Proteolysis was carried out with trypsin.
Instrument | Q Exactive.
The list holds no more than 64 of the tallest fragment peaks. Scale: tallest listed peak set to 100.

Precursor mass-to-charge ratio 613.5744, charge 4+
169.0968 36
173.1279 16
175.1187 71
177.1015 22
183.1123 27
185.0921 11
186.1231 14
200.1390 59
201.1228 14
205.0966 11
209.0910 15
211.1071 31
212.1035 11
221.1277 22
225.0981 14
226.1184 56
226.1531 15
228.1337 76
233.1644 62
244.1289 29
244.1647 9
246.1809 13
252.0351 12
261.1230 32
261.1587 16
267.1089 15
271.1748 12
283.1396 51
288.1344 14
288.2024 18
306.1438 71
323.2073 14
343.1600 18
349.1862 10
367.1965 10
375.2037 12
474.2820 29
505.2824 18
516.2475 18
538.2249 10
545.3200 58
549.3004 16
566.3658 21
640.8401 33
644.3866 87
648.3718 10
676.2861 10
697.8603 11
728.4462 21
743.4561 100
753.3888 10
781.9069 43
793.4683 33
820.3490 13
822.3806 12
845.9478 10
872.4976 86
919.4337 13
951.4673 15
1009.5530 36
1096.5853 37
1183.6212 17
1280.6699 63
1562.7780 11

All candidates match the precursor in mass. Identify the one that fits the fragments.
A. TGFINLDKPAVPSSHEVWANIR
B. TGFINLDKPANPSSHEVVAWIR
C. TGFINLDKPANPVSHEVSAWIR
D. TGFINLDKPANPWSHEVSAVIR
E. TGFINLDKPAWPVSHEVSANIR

B, namely TGFINLDKPANPSSHEVVAWIR.

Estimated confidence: 99%
Fragment ions:
ion	m/z
y1	175.1187
y2	288.2024
y3	474.2820
y4	545.3200
y5	644.3866
y6	743.4561
y7	872.4976
y8	1009.5530
y8^2+	505.2824
y9	1096.5853
y10	1183.6212
y11	1280.6699
y11^2+	640.8401
y12^2+	697.8603
y14^2+	781.9069
y15^2+	845.9478
b3	306.1438
y2-NH3	271.1748
b3-H2O	288.1344
b5-NH3	516.2475
int. PA	169.0968
int. GF-CO	177.1015
int. PS	185.0921
int. IN-CO	200.1390
int. GF	205.0966
int. NP	212.1035
int. SH	225.0981
int. KP	226.1531
int. IN	228.1337
int. FI-CO	233.1644
int. DK	244.1289
int. FI	261.1587
int. HE	267.1089
int. PAN	283.1396
int. NLD	343.1600
int. FIN	375.2037
int. PSSHE	538.2249